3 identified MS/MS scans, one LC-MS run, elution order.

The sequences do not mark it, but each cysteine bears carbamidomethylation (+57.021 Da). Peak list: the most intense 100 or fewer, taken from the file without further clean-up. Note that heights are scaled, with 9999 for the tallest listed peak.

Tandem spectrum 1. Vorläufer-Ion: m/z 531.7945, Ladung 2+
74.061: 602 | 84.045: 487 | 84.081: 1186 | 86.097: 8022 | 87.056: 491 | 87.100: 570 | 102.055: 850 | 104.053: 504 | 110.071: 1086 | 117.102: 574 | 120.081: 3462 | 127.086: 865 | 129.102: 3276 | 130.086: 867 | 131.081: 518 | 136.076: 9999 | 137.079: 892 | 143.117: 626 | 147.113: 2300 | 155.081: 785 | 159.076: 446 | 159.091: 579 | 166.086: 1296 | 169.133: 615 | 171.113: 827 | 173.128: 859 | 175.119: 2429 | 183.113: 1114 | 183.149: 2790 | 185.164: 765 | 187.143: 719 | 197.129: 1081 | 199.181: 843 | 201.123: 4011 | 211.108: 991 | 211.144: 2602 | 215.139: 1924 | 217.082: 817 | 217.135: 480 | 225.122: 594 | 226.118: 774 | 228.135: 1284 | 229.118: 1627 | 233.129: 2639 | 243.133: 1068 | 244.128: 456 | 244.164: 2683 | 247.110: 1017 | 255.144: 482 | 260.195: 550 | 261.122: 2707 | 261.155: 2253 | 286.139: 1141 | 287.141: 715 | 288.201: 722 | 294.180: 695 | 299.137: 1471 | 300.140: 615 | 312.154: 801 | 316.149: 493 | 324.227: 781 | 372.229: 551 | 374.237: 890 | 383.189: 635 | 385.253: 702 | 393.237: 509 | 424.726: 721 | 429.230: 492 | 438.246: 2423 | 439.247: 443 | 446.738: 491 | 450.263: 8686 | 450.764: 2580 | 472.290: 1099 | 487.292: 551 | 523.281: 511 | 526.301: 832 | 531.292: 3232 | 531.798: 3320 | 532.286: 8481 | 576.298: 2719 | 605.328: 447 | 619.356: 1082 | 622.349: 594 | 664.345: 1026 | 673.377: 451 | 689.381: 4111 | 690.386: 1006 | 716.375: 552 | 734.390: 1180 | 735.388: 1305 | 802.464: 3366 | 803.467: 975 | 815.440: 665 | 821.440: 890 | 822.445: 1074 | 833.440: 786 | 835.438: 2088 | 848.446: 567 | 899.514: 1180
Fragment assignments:
147.113	y1
261.155	y2
374.237	y3
576.298	y5
689.381	y6
802.464	y7
899.514	y8
450.263	y8²⁺
261.122	b2
487.292	b4
129.102	y1-H2O
130.086	y1-NH3
244.128	y2-NH3
233.129	a2
523.281	precursor-NH3²⁺
531.798	precursor²⁺
316.149	LSD internal
324.227	PLL internal
84.081	imm(K-NH3)
86.097	imm(L/I)
87.056	imm(N)
136.076	imm(Y)
87.100	imm(L/I)+i
137.079	imm(Y)+i
450.764	y8²⁺+i
690.386	y6+i
803.467	y7+i
Candidate: YPLLSDINK
Chance of being right: 0.99
Other candidates: -
Mass error: -1.2 ppm; Matched intensity: 44%; Species: Psylliodes chrysocephalus

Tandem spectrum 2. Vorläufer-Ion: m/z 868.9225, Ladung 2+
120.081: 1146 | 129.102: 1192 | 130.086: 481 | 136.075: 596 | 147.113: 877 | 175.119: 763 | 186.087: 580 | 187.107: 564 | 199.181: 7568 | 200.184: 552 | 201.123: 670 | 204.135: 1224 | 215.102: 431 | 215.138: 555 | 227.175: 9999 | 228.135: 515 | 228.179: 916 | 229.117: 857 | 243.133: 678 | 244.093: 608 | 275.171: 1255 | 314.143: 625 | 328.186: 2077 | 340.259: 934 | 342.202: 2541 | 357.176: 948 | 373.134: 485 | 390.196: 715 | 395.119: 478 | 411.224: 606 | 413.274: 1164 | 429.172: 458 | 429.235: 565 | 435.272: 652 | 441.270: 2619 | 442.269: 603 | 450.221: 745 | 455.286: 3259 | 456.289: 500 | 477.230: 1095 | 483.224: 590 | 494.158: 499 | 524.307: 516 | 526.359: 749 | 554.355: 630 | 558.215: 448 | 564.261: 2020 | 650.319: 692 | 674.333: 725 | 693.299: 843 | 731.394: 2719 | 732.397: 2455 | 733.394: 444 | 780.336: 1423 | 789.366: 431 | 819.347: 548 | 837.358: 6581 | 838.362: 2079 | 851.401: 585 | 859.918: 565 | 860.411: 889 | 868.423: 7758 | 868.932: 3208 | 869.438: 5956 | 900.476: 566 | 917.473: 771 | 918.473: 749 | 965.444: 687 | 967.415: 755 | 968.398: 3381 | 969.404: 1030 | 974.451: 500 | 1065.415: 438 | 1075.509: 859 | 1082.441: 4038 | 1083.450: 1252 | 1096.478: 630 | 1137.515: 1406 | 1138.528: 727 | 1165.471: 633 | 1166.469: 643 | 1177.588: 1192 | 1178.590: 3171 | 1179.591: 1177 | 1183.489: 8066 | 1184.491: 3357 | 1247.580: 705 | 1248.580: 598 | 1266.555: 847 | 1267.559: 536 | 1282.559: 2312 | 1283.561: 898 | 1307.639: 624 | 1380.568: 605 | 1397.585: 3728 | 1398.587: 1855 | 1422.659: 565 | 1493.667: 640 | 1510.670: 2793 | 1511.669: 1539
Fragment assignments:
147.113	y1
204.135	y2
275.171	y3
390.196	y4
477.230	y5
564.261	y6
693.299	y7
780.336	y8
837.358	y9
968.398	y10
1082.441	y11
1183.489	y12
1282.559	y13
1397.585	y14
1510.670	y15
227.175	b2
340.259	b3
455.286	b4
554.355	b5
129.102	y1-H2O
130.086	y1-NH3
187.107	y2-NH3
819.347	y9-H2O
1065.415	y11-NH3
1165.471	y12-H2O
1166.469	y12-NH3
1380.568	y14-NH3
199.181	a2
526.359	a5
859.918	precursor-H2O²⁺
860.411	precursor-NH3²⁺
201.123	VT internal
215.102	DV internal
229.117	LD internal
244.093	DAG internal
328.186	LDV internal
342.202	LLD internal
429.235	LDVT internal
441.270	LLDV internal
200.184	a2+i
228.179	b2+i
442.269	LLDV internal+i
456.289	b4+i
838.362	y9+i
969.404	y10+i
1083.450	y11+i
1184.491	y12+i
1283.561	y13+i
1398.587	y14+i
1511.669	y15+i
Candidate: ILLDVTNMGSESSDAGK
Chance of being right: 0.99
Other candidates: -
Mass error: +0.4 ppm; Matched intensity: 63%; Species: Psylliodes chrysocephalus
Probable second peptide in the scan: GHLDNISNNMFITATNADNGELNK, charge 3, m/z 868.41; its peaks: b8 851.401, b9 965.444, y9 974.451, b10 1096.478, y12 1247.580

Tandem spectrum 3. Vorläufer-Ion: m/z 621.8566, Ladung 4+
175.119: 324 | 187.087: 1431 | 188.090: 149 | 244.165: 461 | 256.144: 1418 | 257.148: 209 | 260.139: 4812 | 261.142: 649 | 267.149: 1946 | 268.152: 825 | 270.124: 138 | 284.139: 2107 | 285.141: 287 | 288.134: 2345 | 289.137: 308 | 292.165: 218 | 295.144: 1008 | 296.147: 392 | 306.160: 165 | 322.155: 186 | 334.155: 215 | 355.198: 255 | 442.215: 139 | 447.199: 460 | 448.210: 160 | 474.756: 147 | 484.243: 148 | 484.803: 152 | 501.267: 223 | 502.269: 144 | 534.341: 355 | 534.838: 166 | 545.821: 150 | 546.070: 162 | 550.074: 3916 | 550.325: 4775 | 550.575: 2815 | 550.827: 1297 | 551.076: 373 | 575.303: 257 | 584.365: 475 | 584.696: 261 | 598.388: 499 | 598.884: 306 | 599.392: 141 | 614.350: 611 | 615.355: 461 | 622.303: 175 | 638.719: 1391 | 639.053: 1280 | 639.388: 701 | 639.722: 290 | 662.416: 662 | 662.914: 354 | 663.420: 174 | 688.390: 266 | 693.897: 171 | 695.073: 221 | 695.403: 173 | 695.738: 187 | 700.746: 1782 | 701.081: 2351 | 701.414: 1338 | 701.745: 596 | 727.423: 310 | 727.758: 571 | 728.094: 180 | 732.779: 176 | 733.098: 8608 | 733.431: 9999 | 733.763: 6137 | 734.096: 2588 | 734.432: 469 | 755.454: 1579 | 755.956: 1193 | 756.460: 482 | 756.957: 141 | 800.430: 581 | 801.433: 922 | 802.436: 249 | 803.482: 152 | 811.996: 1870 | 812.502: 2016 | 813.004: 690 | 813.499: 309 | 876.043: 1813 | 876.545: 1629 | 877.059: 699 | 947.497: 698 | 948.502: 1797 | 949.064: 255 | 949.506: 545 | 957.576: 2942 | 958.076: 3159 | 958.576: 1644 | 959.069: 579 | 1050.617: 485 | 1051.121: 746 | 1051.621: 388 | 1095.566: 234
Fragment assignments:
175.119	y1
484.803	y8²⁺
534.341	y9²⁺
598.388	y10²⁺
662.416	y11²⁺
755.454	y12²⁺
811.996	y13²⁺
876.043	y14²⁺
584.365	y14³⁺
957.576	y15²⁺
638.719	y15³⁺
1050.617	y16²⁺
700.746	y16³⁺
733.098	y17³⁺
550.074	y17⁴⁺
288.134	b2
803.482	y13-NH3²⁺
949.064	y15-NH3²⁺
270.124	b2-H2O
260.139	a2
256.144	WP-CO internal
284.139	WP internal
292.165	YK internal
447.199	PWY internal
257.148	WP-CO internal+i
261.142	a2+i
285.141	WP internal+i
289.137	b2+i
534.838	y9²⁺+i
550.325	y17⁴⁺+i
550.575	y17⁴⁺+2i
550.827	y17⁴⁺+3i
584.696	y14³⁺+i
598.884	y10²⁺+i
599.392	y10²⁺+2i
639.053	y15³⁺+i
639.388	y15³⁺+2i
639.722	y15³⁺+3i
662.914	y11²⁺+i
663.420	y11²⁺+2i
701.081	y16³⁺+i
701.414	y16³⁺+2i
701.745	y16³⁺+3i
733.431	y17³⁺+i
733.763	y17³⁺+2i
734.096	y17³⁺+3i
755.956	y12²⁺+i
756.460	y12²⁺+2i
756.957	y12²⁺+3i
812.502	y13²⁺+i
813.004	y13²⁺+2i
813.499	y13²⁺+3i
876.545	y14²⁺+i
958.076	y15²⁺+i
958.576	y15²⁺+2i
959.069	y15²⁺+3i
1051.121	y16²⁺+i
1051.621	y16²⁺+2i
Candidate: TWPWYKLWQKVRPLLNVTR
Chance of being right: 0.99
Other candidates: -
Mass error: +0.8 ppm; Matched intensity: 83%; Species: Psylliodes chrysocephalus

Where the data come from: Sample origin: Psylliodes chrysocephalus. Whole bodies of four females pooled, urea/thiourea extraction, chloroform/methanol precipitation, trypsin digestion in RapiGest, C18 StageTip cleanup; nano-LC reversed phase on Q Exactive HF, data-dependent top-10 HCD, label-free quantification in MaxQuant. Protein cleavage by trypsin. The experiment used HCD for fragmentation.